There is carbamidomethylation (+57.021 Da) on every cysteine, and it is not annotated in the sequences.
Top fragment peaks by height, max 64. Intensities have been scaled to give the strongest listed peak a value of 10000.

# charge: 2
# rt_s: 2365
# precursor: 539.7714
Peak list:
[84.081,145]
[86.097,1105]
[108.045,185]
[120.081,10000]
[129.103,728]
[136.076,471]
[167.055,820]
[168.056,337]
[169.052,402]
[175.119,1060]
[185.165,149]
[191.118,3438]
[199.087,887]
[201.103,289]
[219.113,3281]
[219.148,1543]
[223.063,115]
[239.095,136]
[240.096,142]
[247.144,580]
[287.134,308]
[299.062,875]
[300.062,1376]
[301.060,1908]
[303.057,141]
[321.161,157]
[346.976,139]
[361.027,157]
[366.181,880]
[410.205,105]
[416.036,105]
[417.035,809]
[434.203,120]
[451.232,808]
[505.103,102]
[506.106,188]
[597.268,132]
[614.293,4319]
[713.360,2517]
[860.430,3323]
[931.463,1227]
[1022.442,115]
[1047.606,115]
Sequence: FAFVYFER
Est. probability: 99%
Modified residues: none; Intensity explained: 75%; Bonds covered: 6 of 7; Taxon: Homo sapiens
Fragment annotation:
F immonium: 120.081
Y immonium: 136.076
y1: 175.119
a2: 191.118
b2-H2O: 201.103
b2: 219.113
internal FV-CO: 219.148
internal FV: 247.144
y2-NH3: 287.134
b3: 366.181
internal FVY: 410.205
y3-NH3: 434.203
y3: 451.232
y4-NH3: 597.268
y4: 614.293
y5: 713.360
y6: 860.430
y7: 931.463

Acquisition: The sample was taken from Homo sapiens. Experimental condition: run type: fraction series; strain: MHCC97H; material: cells; health: hepatocellular carcinoma; method: Q Exactive, data-dependent LC-MS/MS; fraction: fraction 16. Fragmentation: HCD.